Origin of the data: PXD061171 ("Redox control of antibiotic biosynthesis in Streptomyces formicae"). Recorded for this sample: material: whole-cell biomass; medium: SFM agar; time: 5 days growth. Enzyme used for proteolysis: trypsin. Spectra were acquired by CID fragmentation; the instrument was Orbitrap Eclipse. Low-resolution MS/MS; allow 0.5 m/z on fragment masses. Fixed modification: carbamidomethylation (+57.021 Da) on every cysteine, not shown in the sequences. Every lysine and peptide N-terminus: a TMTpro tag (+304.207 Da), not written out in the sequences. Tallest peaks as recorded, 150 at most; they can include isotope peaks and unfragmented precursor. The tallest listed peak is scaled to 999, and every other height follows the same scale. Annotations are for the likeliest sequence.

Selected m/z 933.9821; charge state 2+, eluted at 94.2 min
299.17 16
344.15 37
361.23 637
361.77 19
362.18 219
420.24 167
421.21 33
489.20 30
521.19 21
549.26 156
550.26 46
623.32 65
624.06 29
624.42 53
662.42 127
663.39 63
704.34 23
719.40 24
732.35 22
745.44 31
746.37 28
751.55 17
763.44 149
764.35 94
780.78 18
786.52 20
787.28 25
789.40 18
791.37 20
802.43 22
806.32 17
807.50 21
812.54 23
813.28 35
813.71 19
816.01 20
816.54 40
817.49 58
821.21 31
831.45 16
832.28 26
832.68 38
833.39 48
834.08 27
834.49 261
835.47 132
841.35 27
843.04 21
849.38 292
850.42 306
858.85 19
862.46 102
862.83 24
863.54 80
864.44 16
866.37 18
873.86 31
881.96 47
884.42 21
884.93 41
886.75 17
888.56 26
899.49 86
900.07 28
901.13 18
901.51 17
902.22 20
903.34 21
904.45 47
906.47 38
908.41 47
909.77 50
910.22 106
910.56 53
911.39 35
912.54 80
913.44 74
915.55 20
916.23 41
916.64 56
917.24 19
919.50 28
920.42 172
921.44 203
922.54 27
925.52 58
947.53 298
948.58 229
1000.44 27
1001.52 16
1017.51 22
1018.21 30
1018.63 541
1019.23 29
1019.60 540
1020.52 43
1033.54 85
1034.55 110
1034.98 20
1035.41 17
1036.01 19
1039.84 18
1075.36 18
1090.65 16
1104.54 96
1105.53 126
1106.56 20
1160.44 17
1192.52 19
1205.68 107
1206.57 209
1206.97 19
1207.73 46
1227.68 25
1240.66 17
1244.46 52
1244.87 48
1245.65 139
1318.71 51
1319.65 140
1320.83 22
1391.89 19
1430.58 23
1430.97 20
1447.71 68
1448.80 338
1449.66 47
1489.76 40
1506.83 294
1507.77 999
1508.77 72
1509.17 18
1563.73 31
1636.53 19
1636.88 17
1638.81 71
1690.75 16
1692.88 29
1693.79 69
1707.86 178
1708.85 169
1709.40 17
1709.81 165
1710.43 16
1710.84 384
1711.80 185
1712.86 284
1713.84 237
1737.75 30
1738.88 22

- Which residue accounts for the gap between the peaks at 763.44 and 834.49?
  Observed difference: 71.05. Matching residue: alanine (A). Residue mass: 71.04.

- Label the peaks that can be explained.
  344.15 -> y2-NH3 | 361.23 -> y2 | 420.24 -> b1 | 421.21 -> b1 isotope | 549.26 -> b2 | 550.26 -> b2 isotope | 623.32 -> y4 | 662.42 -> b3 | 663.39 -> b3 isotope | 745.44 -> b4-H2O | 763.44 -> b4 | 764.35 -> b4 isotope | 816.54 -> b5-H2O | 832.28 -> y6-NH3 | 834.49 -> b5 | 835.47 -> b5 isotope | 849.38 -> y6 | 903.34 -> y7-NH3 | 920.42 -> y7 | 947.53 -> b6 | 948.58 -> b6 isotope | 1018.63 -> b7 | 1033.54 -> y8 | 1104.54 -> y9 | 1205.68 -> y10 | 1318.71 -> y11 | 1447.71 -> y12 | 1506.83 -> b11 | 1692.88 -> b12

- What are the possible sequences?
  DELTALAPEFDWR [99%]

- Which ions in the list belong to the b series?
  b1, b2, b3, b4, b5, b6, b7, b11 and b12.

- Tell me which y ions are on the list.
  y2, y4, y6, y7, y8, y9, y10, y11 and y12.

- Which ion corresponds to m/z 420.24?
  The peak at m/z 420.24 is assigned to b1, which represents the first residue (D), charge 1+.